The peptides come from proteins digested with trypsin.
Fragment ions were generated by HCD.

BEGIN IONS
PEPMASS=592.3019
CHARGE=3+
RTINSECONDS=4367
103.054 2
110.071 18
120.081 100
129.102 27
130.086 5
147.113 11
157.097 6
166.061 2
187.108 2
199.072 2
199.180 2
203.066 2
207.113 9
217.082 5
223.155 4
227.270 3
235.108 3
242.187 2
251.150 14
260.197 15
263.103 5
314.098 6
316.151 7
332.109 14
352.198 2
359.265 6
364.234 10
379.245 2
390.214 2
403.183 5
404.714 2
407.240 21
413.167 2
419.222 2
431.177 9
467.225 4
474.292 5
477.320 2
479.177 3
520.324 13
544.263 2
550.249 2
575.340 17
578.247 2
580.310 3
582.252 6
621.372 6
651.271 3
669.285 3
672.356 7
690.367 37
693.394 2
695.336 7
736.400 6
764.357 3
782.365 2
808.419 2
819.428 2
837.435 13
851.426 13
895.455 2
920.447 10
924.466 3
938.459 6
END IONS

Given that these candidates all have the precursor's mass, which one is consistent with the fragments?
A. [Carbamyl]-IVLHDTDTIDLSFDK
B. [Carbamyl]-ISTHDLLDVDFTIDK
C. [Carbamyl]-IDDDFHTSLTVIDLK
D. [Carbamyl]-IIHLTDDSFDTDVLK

Answer: D
Matched fragment ions of the b and y series: 5 for A, 5 for B, 3 for C and 16 for D.

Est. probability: 0.90
Identified fragments: [(110.07, "H immonium"), (120.08, "F immonium"), (129.10, "a1"), (130.09, "y1-NH3"), (147.11, "y1"), (157.10, "b1"), (199.07, "internal TD-H2O"), (203.07, "internal DS"), (207.11, "internal SF-CO"), (217.08, "internal TD"), (223.16, "internal IH-CO"), (235.11, "internal SF"), (242.19, "a2"), (251.15, "internal IH"), (260.20, "y2"), (263.10, "internal FD"), (314.10, "internal TDD-H2O"), (316.15, "internal TDV"), (332.11, "internal TDD"), (352.20, "internal HLT"), (359.27, "y3"), (364.23, "internal IHL"), (379.25, "a3"), (407.24, "b3"), (419.22, "y7^2+"), (431.18, "internal DTDV"), (467.23, "internal HLTD"), (474.29, "y4"), (479.18, "internal FDTD"), (520.32, "b4"), (575.34, "y5"), (621.37, "b5"), (672.36, "y6-H2O"), (690.37, "y6"), (736.40, "b6"), (819.43, "y7-H2O"), (837.44, "y7"), (851.43, "b7"), (920.45, "b8-H2O"), (924.47, "y8"), (938.46, "b8")]